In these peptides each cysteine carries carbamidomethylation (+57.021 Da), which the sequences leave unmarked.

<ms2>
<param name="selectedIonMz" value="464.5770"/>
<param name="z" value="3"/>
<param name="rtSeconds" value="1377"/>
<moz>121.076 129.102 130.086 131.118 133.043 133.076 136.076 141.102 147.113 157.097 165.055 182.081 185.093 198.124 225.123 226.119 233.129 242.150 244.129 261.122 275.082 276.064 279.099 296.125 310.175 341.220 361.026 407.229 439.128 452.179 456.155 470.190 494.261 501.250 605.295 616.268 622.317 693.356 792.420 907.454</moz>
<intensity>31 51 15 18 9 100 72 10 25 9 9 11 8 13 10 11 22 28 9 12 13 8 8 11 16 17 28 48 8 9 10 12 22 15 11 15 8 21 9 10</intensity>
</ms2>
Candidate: LQDKDVAQSPYK, very strong, 99%
Modified residues: none | Calculated monoisotopic mass: 1390.7092 Da | Matched intensity: 45% | Cleavages seen: 9 of 11 | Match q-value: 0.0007 | Organism: Planoprotostelium fungivorum | Measured neutral mass: 1390.709 Da | Order taken from the database: L1-Q2, D3-K4
Interpreted peaks: 147.113 -> y1, 310.175 -> y2, 407.229 -> y3, 494.261 -> y4, 622.317 -> y5, 693.356 -> y6, 792.420 -> y7, 907.454 -> y8, 242.150 -> b2, 129.102 -> y1-H2O, 130.086 -> y1-NH3, 605.295 -> y5-NH3, 225.123 -> b2-NH3, 136.076 -> immonium Y

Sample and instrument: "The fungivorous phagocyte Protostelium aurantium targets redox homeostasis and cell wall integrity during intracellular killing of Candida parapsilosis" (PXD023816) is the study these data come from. Species in the dataset: Lodderomyces parapsilosis and Planoprotostelium fungivorum. Experimental condition: material: amoeba trophozoite cytoplasmic granules; medium: 2 mM phosphate buffer with Candida parapsilosis as food; extract: 2% acetic acid extract of membrane pellet, 10 kDa concentrated. Protease for the digest: trypsin. Instrument | Q Exactive HF.